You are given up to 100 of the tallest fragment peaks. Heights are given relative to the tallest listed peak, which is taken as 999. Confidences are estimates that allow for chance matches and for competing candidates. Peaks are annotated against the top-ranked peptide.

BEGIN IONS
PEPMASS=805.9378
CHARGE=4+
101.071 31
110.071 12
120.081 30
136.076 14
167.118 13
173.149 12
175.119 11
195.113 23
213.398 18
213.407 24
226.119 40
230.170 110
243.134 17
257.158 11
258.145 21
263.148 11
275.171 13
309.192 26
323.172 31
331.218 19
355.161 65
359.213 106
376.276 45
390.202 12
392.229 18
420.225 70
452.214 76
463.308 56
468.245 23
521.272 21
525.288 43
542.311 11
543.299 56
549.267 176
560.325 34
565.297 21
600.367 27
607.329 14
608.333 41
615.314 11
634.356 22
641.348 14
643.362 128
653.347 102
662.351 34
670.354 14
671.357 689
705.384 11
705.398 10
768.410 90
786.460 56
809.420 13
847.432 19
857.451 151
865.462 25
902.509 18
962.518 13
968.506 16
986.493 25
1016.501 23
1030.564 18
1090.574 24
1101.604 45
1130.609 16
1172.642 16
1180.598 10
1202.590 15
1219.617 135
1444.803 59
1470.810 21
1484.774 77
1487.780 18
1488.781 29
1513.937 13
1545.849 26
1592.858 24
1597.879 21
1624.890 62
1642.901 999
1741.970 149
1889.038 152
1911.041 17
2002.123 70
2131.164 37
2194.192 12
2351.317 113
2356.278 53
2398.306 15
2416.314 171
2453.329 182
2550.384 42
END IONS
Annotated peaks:
m/z 1642.90: y10
m/z 671.36: b4
m/z 2453.33: y17
m/z 549.27: PPPQE internal
m/z 1889.04: y12
m/z 857.45: y5
m/z 1741.97: y11
m/z 1219.62: b9
m/z 643.36: a4
m/z 230.17: intact tag
m/z 359.21: b1
m/z 653.35: b4-H2O
m/z 768.41: b5
m/z 452.21: PPQE internal
m/z 420.23: y5-H2O^2
m/z 2002.12: y13
m/z 355.16: PQE internal
m/z 1624.89: y10-H2O
m/z 1444.80: y8
m/z 786.46: PTTK[TMT6plex]E internal
m/z 463.31: y2
m/z 543.30: b3
m/z 2356.28: y16
m/z 376.28: y1
m/z 525.29: b3-H2O
m/z 2550.38: y18
m/z 226.12: QP internal
m/z 2131.16: y14
m/z 662.35: PPPQEI internal
m/z 323.17: QPP internal
m/z 101.07: Imm-Q
m/z 120.08: Imm-F
m/z 600.37: y3
m/z 1545.85: y9
m/z 986.49: y6
m/z 865.46: b6
m/z 1090.57: b8
m/z 468.25: PQEI internal
m/z 195.11: PP internal
m/z 565.30: PPQEI internal
m/z 331.22: a1
m/z 243.13: EI internal
m/z 1202.59: b9-NH3
m/z 962.52: b7
m/z 167.12: PP-CO internal
m/z 110.07: Imm-H
m/z 390.20: EIF internal
m/z 615.31: PQEIF internal
Peptide candidates:
1) [TMT6plex]-Q[Deamidated]PSQPPPQEIFVPTTK[TMT6plex]EPC[Carbamidomethyl]HSK[TMT6plex] - secure
Calculated mass: 3219.7207 Da | Explained intensity: 80% | Bonds covered: 18 of 21 | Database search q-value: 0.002 | Protein match: Small proline-rich protein 3 (SPRR3, Q9UBC9) | Position in protein: 23-44 | Species: Homo sapiens | Neutral mass: 3219.722 Da

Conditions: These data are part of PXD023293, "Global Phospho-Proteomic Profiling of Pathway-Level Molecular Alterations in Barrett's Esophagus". The analysed material came from Homo sapiens. Pilot study mapping proteome and phosphoproteome changes in Barrett's esophagus lesions versus paired adjacent normal squamous tissue and biopsies from non-Barrett's patients. Two cohorts of ten biopsies each (discovery, deeply fractionated; validation, shallow) were TMT-multiplexed, with phosphopeptide enrichment. Experimental condition: material: esophageal biopsy; multiplexed: Barrett's esophagus, paired adjacent normal and non-Barrett's control biopsies. Proteins were subjected to digestion with trypsin. Acquisition was done on Q Exactive HF-X. Processing: isotope clusters collapsed and converted to charge 1; other peaks left as measured.